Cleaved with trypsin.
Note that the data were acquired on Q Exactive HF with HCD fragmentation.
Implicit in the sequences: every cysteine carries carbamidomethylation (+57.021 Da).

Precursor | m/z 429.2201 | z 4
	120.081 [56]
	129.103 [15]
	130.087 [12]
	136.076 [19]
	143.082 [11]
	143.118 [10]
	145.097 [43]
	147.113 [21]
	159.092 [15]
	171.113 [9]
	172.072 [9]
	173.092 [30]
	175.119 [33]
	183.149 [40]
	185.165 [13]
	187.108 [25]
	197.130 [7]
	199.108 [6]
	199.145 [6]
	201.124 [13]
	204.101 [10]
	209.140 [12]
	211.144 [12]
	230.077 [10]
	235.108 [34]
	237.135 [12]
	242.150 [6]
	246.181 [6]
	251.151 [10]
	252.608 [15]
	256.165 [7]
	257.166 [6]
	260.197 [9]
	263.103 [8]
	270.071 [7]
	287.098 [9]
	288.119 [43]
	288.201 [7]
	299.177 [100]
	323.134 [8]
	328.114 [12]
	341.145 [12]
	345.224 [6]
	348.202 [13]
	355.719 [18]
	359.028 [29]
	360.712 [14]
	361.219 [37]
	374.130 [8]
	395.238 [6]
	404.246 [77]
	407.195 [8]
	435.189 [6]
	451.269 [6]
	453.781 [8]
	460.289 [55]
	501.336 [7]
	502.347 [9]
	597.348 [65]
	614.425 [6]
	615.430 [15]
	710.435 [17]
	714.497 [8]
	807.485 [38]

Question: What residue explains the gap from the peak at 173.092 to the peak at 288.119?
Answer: The spacing of 115.027 matches aspartate (D), whose residue mass is 115.027.

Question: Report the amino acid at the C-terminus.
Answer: Residue: arginine (R).

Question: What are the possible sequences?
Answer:
* TADFSGNDVPLHVSVR (prob. 0.99)

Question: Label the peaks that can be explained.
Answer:
| m/z | ion |
|---|---|
| 120.081 | F immonium |
| 145.097 | a2 |
| 172.072 | internal GN |
| 173.092 | b2 |
| 175.119 | y1 |
| 183.149 | internal PL-CO |
| 187.108 | internal VS |
| 197.130 | internal VP |
| 209.140 | internal HV-CO |
| 211.144 | internal PL |
| 230.077 | internal ND |
| 235.108 | internal FS |
| 237.135 | internal HV |
| 251.151 | internal LH |
| 263.103 | internal DF |
| 287.098 | internal GND |
| 288.119 | b3 |
| 299.177 | y5 2+ |
| 348.202 | internal PLH |
| 355.719 | y6 2+ |
| 361.219 | y3 |
| 374.130 | internal SGND |
| 395.238 | y7-H2O 2+ |
| 404.246 | y7 2+ |
| 407.195 | a4 |
| 435.189 | b4 |
| 453.781 | y8 2+ |
| 460.289 | y4 |
| 597.348 | y5 |
| 710.435 | y6 |
| 807.485 | y7 |

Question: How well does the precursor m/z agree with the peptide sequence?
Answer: The m/z calculates to 429.2193, so the error is +1.8 ppm.